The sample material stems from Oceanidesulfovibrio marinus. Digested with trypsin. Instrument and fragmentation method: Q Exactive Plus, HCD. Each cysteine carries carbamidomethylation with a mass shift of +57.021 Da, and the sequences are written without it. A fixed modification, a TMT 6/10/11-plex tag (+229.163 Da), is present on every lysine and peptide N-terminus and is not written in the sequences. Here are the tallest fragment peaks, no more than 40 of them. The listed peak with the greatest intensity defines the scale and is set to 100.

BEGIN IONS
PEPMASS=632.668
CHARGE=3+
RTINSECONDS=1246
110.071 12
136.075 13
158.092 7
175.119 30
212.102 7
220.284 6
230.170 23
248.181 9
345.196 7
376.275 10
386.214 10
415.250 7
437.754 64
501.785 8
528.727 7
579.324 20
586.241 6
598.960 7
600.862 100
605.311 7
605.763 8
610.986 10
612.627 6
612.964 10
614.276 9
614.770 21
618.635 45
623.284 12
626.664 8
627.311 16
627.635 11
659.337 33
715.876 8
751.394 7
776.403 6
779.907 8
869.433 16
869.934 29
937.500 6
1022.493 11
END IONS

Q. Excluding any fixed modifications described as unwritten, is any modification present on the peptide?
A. The answer is no.

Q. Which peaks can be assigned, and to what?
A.
* 136.08 = immonium Y
* 158.09 = y1-NH3
* 175.12 = y1
* 230.17 = whole tag
* 345.20 = b1
* 437.75 = b4++
* 501.79 = b5++
* 579.32 = y5
* 626.66 = precursor-H2O+++
* 659.34 = b8++
* 715.88 = b9++
* 751.39 = b10++
* 776.40 = y12++
* 779.91 = b11++
* 1022.49 = y9

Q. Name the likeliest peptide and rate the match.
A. {"DKGDQAEDLAGYR": "almost certain"}